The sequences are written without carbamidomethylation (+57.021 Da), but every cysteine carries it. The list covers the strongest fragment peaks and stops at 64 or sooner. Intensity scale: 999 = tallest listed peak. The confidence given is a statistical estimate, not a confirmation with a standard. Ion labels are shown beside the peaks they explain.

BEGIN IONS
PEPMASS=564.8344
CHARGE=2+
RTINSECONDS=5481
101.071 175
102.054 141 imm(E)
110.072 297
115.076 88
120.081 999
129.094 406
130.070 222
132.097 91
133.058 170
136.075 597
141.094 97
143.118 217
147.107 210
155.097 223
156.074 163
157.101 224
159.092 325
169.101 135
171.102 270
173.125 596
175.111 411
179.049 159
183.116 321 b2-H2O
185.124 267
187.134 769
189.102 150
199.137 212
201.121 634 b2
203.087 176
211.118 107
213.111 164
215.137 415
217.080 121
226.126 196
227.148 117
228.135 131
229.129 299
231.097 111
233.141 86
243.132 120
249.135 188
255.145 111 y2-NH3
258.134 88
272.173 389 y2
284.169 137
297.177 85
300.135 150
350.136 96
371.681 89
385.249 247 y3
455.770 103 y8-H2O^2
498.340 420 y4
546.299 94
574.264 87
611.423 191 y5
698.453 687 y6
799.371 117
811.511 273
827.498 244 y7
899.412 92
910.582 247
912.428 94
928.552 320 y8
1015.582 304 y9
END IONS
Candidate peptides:
  LSTESILIPR [99%]
Mass error: -0.7 ppm; Matched intensity: 27%; Cleavages seen: 8 of 9; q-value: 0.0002

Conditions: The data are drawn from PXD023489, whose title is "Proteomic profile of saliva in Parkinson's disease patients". The analysed material came from Homo sapiens. Digestion: trypsin. The spectra were recorded on Q Exactive.